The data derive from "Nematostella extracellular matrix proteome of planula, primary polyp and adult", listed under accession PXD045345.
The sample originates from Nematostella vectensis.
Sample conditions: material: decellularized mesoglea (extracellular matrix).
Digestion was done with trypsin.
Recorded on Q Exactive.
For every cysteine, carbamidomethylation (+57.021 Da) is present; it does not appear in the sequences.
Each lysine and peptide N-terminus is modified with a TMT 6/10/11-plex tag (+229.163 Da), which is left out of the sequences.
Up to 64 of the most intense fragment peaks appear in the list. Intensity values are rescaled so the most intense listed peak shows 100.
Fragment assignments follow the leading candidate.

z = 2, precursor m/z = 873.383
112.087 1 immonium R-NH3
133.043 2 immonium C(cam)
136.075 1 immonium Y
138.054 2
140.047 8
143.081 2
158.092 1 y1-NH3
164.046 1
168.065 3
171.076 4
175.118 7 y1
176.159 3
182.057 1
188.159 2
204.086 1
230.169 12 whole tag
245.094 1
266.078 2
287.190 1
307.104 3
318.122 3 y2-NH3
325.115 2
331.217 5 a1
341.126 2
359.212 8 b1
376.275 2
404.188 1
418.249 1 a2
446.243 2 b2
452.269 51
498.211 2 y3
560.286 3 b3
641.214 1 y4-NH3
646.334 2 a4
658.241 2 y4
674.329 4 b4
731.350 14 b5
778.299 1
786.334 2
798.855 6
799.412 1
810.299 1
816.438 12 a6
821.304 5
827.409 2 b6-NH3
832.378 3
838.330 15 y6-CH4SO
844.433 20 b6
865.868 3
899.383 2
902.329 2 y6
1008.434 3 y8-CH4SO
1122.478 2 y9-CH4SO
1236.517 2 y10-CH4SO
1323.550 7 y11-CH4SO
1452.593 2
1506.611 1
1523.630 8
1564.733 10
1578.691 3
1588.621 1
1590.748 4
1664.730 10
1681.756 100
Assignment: ESNNGIPM[+15.9949]CYCR
Probability: 99%
Modified residues: oxidation on M8
Chemical formula: C67[13C]4H113N20[15N]O24S3
Calculated monoisotopic mass: 1744.7534 Da
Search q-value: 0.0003
Protein: Anaphylatoxin-like domain-containing protein (NEMVEDRAFT_v1g202815, A7RVN3)
Residues: 171-182
Precursor neutral mass: 1744.751 Da